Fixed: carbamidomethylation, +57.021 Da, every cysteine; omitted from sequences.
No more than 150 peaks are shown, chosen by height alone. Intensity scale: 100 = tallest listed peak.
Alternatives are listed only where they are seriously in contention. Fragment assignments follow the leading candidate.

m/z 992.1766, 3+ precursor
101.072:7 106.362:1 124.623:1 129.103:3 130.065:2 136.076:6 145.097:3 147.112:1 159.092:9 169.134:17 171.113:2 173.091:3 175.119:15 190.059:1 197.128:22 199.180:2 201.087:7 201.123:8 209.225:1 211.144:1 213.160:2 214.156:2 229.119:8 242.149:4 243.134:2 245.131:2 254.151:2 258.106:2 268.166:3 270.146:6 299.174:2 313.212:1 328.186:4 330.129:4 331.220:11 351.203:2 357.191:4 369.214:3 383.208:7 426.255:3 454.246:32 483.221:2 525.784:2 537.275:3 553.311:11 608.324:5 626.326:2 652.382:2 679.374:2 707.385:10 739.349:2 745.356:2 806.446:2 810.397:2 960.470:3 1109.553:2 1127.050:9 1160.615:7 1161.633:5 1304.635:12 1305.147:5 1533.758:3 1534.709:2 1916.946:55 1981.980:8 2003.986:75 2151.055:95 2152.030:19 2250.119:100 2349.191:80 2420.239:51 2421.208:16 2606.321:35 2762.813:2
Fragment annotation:
  175.119 y1
  331.220 y2
  1160.615 y10
  810.397 y15²⁺
  1916.946 y18
  2003.986 y19
  2151.055 y20
  2250.119 y21
  2349.191 y22
  2420.239 y23
  2606.321 y24
  173.091 b2
  270.146 b3
  369.214 b4
  626.326 b6
  313.212 y2-H2O
  351.203 b4-H2O
  608.324 b6-H2O
  707.385 b7-H2O
  145.097 a2
  242.149 a3
  169.134 internal PV-CO
  171.113 internal AV
  197.128 internal PV
  201.123 internal IS
  211.144 internal PI
  213.160 internal VL
  268.166 internal APV
  328.186 internal DVL
  357.191 internal VWA
  383.208 internal PVW
  454.246 internal APVW
  553.311 internal PVWAV
  652.382 internal PVWAVV
  159.092 immonium W
Ranking:
- TAPVWAVVFSPISESGADVLVVGSCDRR 90%
Calculated mass: 2973.5018 Da
Mass error: +2.1 ppm
Bonds covered: 13 of 27
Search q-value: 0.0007

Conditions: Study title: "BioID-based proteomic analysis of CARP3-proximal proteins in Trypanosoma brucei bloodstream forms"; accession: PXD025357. Sampled organism(s): Trypanosoma brucei. BioID streptavidin enrichment; short SDS-PAGE single band, reduction, alkylation, in-gel trypsin digest; nanoLC C18 108 min gradient on Q Exactive, positive mode, top-12 data-dependent HCD. The sample: material: cells; time: bloodstream form. The digesting enzyme was trypsin. Instrument = Q Exactive. Processing: isotope clusters collapsed and converted to charge 1; other peaks left as measured.